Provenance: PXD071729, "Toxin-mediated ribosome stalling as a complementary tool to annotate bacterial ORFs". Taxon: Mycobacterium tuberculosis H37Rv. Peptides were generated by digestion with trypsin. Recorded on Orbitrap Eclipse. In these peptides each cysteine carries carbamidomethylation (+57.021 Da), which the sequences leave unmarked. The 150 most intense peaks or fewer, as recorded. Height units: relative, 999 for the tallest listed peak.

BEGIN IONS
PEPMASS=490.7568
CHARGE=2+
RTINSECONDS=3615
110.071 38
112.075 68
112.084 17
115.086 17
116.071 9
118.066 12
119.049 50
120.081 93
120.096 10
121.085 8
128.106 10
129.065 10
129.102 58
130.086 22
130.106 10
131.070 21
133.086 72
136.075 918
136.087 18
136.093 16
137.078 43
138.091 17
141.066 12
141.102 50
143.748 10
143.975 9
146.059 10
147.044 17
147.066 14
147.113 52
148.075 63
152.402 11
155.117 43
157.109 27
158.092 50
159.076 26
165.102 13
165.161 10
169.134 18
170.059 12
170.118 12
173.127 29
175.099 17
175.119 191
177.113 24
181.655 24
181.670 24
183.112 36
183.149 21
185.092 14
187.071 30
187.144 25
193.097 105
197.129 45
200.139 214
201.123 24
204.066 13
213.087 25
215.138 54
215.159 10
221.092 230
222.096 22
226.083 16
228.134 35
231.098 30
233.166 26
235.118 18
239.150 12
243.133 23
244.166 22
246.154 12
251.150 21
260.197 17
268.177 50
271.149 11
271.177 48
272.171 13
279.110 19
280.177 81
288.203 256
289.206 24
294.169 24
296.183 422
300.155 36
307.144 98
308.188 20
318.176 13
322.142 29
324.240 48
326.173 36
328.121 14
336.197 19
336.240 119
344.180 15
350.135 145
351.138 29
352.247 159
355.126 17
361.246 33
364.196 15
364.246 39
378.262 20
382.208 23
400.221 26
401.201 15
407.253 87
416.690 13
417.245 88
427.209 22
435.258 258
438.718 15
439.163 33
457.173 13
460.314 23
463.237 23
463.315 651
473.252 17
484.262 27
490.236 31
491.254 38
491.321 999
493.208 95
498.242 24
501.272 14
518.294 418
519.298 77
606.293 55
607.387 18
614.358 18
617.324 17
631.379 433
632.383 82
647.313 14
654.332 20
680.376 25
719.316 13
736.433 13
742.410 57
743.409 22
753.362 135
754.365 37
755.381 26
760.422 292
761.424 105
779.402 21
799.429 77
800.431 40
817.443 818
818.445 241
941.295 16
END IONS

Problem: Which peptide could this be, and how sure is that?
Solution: YGELTELR
Conf.: almost certain

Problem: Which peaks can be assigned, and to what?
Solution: immonium Y 136.075; immonium Y isotope 137.078; y1-H2O 157.109; y1-NH3 158.092; int. GE-CO 159.076; y1 175.119; int. GE 187.071; int. LT-CO 187.144; a2 193.097; int. LT-H2O 197.129; int. TE-H2O 213.087; int. LT 215.138; b2 221.092; b2 isotope 222.096; int. TE 231.098; int. EL 243.133; y2-NH3 271.177; y2 288.203; y2 isotope 289.206; int. GEL 300.155; a3 322.142; int. ELT-H2O 326.173; int. ELT 344.180; b3 350.135; b3 isotope 351.138; y3-NH3 400.221; int. GELT 401.201; y3 417.245; y4-NH3 501.272; y4 518.294; y4 isotope 519.298; y5-NH3 614.358; y5 631.379; y5 isotope 632.383; y6-H2O 742.410; y6-H2O isotope 743.409; y6 760.422; y6 isotope 761.424; y7-H2O 799.429; y7-H2O isotope 800.431; y7 817.443; y7 isotope 818.445

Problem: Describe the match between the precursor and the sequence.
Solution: Referenced to the computed m/z of 490.7560, the error is +1.6 ppm.